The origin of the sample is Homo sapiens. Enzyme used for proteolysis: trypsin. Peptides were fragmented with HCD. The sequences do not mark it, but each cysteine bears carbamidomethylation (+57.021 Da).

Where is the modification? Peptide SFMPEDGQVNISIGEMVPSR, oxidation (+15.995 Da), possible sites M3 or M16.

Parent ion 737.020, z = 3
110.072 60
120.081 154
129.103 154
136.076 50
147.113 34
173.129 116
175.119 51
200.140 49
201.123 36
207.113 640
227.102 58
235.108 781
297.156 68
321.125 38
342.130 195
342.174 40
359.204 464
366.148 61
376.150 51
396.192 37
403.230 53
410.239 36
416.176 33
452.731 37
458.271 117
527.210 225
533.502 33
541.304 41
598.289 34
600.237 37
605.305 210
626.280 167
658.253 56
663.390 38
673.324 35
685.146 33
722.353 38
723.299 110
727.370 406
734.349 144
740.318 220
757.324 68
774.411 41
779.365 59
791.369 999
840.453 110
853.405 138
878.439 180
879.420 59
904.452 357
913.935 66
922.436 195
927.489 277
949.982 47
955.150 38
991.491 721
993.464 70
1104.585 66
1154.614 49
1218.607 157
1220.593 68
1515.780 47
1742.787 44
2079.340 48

The site is M16, and the peptide is written SFMPEDGQVNISIGEM(+15.99)VPSR. Ion(s) y7 at 791.369, y8 at 904.452 and y9 at 991.491: match for M16, no match for M3.

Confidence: very likely
Marked peaks:
m/z 791.369: y7
m/z 235.108: b2
m/z 991.491: y9
m/z 207.113: a2
m/z 359.204: y3
m/z 727.370: y7-CH4SO
m/z 904.452: y8
m/z 927.489: y9-CH4SO
m/z 527.210: int(PEDGQ)
m/z 605.305: y5
m/z 342.130: int(PED)
m/z 922.436: y17^2+
m/z 626.280: int(PEDGQV)
m/z 1218.607: y11
m/z 120.081: imm. F
m/z 734.349: y6
m/z 458.271: y4
m/z 173.129: int(IS-CO)
m/z 840.453: y8-CH4SO
m/z 913.935: y17-NH3^2+
m/z 1104.585: y10
m/z 366.148: b3
m/z 227.102: int(PE)
m/z 376.150: int(EM(+15.99)V)
m/z 175.119: y1
m/z 1154.614: y11-CH4SO
m/z 541.304: y5-CH4SO
m/z 342.174: y3-NH3
m/z 452.731: y8^2+
m/z 396.192: y7^2+
m/z 201.123: int(IS)